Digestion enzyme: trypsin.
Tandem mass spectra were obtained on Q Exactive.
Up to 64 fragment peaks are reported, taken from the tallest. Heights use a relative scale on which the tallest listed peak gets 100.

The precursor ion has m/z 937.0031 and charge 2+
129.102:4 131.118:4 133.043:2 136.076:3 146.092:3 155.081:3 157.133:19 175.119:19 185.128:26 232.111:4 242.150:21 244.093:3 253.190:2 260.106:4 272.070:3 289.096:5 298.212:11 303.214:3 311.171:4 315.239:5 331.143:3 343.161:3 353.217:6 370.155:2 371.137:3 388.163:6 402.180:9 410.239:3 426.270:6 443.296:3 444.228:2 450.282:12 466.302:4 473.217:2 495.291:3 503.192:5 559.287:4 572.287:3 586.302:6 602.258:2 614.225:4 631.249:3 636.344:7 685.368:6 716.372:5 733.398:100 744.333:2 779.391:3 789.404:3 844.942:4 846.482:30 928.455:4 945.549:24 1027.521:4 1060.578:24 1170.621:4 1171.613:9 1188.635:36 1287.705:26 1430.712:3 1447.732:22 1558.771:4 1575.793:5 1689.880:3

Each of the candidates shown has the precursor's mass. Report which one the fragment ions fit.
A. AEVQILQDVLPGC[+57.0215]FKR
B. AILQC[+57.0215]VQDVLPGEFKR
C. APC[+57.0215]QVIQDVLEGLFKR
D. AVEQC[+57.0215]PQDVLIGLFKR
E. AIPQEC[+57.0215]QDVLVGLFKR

B, sequence AILQC[+57.0215]VQDVLPGEFKR. b and y ions matched in the spectrum: 3 for A, 20 for B, 3 for C, 3 for D and 7 for E.

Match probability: 99%
Annotation: {"733.398": "y_6", "1188.635": "y_10", "846.482": "y_7", "185.128": "b_2", "1287.705": "y_11", "1060.578": "y_9", "945.549": "y_8", "1447.732": "y_12", "242.150": "internal-LQ", "157.133": "a_2", "175.119": "y_1", "450.282": "y_3", "298.212": "b_3", "1171.613": "y_10-NH3", "402.180": "internal-LQC[+57.0215]", "636.344": "y_5", "388.163": "internal-QC[+57.0215]V", "586.302": "b_5", "426.270": "b_4", "685.368": "b_6", "289.096": "internal-QC[+57.0215]", "503.192": "internal-C[+57.0215]VQD", "1575.793": "y_13", "716.372": "y_6-NH3", "559.287": "internal-PGEFK", "232.111": "internal-C[+57.0215]V-CO", "928.455": "b_8", "1170.621": "y_10-H2O", "260.106": "internal-C[+57.0215]V", "1558.771": "y_13-NH3", "1027.521": "b_9", "844.942": "y_14²⁺", "303.214": "y_2", "1430.712": "y_12-NH3", "779.391": "y_13-H2O²⁺", "155.081": "internal-PG", "244.093": "internal-QD", "343.161": "internal-VQD", "133.043": "Imm-C(cam)"}